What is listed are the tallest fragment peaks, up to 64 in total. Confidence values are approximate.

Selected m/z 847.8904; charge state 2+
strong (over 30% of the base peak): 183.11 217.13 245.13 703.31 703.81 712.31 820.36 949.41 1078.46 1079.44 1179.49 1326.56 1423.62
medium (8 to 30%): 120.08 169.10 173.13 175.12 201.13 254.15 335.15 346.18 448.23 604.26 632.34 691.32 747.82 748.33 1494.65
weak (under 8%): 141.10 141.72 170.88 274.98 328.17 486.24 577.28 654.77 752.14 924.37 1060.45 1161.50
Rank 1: ISAPFTEEENELC[Carbamidomethyl]R, probability 99%
Calculated mass: 1693.7618 Da | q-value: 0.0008 | Protein match: Uncharacterized protein ces2b (ces2b, A0A8M9PZ17) | Neutral mass: 1693.766 Da | Stretches of unproven order: I1-S2
Peak identities: 175.12 y1 | 335.15 y2 | 448.23 y3 | 577.28 y4 | 691.32 y5 | 820.36 y6 | 949.41 y7 | 1078.46 y8 | 1179.49 y9 | 1326.56 y10 | 1423.62 y11 | 712.31 y11^2+ | 1494.65 y12 | 747.82 y12^2+ | 201.13 b2 | 1060.45 y8-18 | 1161.50 y9-18 | 654.77 y10-18^2+ | 703.31 y11-18^2+ | 703.81 y11-17^2+ | 183.11 b2-18 | 254.15 b3-18 | 173.13 a2 | 141.10 int AP-28 | 169.10 int AP | 217.13 int PF-28 | 245.13 int PF | 328.17 int PFT-18 | 346.18 int PFT | 604.26 int PFTEE | 120.08 immonium F | 748.33 y12^2+ isotope

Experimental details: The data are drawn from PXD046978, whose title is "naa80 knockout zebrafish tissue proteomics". organism=Danio rerio. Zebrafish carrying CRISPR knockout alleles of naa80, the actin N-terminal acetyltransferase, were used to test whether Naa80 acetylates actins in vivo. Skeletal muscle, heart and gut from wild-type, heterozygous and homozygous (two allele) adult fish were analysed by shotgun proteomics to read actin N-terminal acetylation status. The digestion used trypsin. Instrument used: Orbitrap Exploris 480. Fragmentation used: HCD.